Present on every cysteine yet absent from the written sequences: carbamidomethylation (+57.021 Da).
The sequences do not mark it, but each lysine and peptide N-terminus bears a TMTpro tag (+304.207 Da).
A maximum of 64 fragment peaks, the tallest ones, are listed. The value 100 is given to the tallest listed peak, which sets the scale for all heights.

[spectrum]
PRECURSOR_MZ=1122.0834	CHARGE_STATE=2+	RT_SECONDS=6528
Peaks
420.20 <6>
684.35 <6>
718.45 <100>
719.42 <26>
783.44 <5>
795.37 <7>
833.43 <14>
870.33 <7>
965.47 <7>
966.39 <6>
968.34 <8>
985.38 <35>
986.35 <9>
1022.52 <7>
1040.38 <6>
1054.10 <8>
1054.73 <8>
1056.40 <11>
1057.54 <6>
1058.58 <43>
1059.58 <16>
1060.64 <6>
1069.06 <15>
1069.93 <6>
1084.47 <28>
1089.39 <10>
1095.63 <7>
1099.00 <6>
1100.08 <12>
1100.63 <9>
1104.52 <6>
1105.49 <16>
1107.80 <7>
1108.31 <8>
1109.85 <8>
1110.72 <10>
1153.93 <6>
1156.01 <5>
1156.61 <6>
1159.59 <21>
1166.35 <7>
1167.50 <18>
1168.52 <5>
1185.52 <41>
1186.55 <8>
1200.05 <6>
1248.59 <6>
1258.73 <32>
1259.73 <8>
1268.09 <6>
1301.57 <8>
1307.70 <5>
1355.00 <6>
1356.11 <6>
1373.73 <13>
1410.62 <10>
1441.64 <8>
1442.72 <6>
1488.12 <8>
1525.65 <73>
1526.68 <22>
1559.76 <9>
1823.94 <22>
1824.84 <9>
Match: DYTGEDVTPQN(+0.98)FLAVLR (confidence 98%)
Mods: deamidation on N11
Chemical formula: C94[13C]7H156N22[15N]2O33
Precursor mass error: +3.6 ppm
Intensity explained: 68%
Cleavages seen: 8 of 16
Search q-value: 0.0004
Protein match: Legumain (LGMN, G7MZ11)
Residues: 102-118
Protein's organism: Macaca mulatta
Measured neutral mass: 2242.152 Da
Annotated peaks:
ion	m/z
y(6)	718.45
b(11)	1525.65
y(9)	1058.58
b(8)	1185.52
b(6)	985.38
y(11)	1258.73
b(7)	1084.47
y(6)+i	719.42
b(11)+i	1526.68
y(16)	1823.94
y(10)	1159.59
b(8)-H2O	1167.50
y(9)+i	1059.58
y(7)	833.43
y(12)	1373.73
a(7)	1056.40
b(10)	1410.62
y(16)+i	1824.84
b(6)+i	986.35
y(14)	1559.76
b(8)+i	1186.55
y(11)+i	1259.73
b(6)-NH3	968.34
b(5)	870.33
b(1)	420.20
b(3)	684.35

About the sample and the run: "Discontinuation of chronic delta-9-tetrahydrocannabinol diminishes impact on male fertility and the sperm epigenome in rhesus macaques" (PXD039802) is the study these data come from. The biological material was derived from Macaca mulatta. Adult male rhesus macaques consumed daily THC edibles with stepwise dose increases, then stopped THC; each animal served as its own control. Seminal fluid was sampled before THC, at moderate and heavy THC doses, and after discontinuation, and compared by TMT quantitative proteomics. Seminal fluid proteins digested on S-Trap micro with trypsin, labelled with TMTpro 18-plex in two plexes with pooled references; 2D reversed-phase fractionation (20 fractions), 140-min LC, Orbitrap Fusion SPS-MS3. Experimental condition: run type: fraction series; material: seminal fluid; mixed conditions: pre-THC, moderate THC, heavy THC and post-discontinuation samples plus pooled reference. Proteins were cut into peptides with trypsin. Instrument = Orbitrap Fusion. Fragment tolerance: 0.5 m/z.